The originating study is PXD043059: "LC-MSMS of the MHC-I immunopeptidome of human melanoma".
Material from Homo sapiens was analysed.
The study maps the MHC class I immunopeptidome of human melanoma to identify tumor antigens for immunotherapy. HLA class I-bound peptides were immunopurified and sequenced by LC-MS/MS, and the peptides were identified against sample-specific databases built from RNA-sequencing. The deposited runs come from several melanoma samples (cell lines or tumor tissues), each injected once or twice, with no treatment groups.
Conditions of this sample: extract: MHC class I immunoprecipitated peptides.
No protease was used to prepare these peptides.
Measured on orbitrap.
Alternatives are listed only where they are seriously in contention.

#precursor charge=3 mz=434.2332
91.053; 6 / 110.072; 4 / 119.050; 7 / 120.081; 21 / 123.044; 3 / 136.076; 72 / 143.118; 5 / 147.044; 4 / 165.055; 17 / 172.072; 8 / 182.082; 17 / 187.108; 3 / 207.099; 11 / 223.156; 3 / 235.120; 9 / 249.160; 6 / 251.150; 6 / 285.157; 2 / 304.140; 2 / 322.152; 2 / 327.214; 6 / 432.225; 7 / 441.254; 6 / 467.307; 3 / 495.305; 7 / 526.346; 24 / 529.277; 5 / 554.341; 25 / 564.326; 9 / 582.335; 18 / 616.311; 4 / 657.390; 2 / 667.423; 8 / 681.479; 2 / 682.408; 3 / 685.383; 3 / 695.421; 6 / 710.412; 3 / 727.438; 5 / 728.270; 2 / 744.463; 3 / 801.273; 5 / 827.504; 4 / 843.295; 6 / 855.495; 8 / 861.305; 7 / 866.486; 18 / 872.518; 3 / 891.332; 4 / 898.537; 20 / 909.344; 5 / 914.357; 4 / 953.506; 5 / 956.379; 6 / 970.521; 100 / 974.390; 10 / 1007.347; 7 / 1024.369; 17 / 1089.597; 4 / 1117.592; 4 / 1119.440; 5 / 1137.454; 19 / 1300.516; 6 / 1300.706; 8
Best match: AVRGGLMSPHLY, probability 99%
Molecular formula: C58H93N17O15S; Monoisotopic mass: 1299.6758 Da; Error: +1.5 ppm; Bonds covered: 7 of 11; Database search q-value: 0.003; From protein: Protocadherin gamma-C3 (PCDHGC3, Q9UN70); Order not shown by the fragments: A1-R3, H10-L11
Fragment ions: 136.08 (imm Y), 554.34 (b(6)), 526.35 (a(6)), 182.08 (y(1)), 432.23 (y(3)), 327.21 (b(3)), 441.25 (b(5)), 143.12 (a(2)), 529.28 (y(4)), 110.07 (imm H), 616.31 (y(5)), 685.38 (b(7)), 657.39 (a(7)), 322.15 (internal SPH), 304.14 (internal SPH-H2O)